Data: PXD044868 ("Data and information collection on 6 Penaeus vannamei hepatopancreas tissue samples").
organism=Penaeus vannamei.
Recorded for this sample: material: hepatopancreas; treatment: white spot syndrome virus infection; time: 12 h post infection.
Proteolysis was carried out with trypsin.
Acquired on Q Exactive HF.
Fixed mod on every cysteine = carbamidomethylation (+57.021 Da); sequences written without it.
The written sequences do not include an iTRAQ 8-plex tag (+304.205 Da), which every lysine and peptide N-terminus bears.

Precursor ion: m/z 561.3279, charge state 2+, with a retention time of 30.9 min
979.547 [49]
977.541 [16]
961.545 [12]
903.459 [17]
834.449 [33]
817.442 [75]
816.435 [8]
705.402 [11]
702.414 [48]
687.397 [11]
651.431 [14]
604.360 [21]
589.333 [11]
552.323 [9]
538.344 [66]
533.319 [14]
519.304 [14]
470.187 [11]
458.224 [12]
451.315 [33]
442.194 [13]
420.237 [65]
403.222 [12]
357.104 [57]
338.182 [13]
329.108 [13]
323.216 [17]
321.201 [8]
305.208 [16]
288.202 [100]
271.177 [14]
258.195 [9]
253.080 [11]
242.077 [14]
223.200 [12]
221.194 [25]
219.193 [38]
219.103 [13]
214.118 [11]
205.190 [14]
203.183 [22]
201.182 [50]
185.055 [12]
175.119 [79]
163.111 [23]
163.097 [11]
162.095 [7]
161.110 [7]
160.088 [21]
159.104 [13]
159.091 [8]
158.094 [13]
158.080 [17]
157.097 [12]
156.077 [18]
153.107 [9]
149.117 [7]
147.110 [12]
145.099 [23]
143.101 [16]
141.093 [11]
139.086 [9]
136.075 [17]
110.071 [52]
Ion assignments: 175.119 y(1); 288.202 y(2); 589.333 y(5); 702.414 y(6); 420.237 b(1); 533.319 b(2); 604.360 b(3); 705.402 b(4); 834.449 b(5); 158.094 y(1)-NH3; 271.177 y(2)-NH3; 687.397 b(4)-H2O; 816.435 b(5)-H2O; 552.323 p-H2O^2
Candidates: {"DLATEIR": "low, 40%", "LDATEIR": "very low, 35%"}
Two adjacent residues could be the other way round.
Measured neutral mass: 1120.641 Da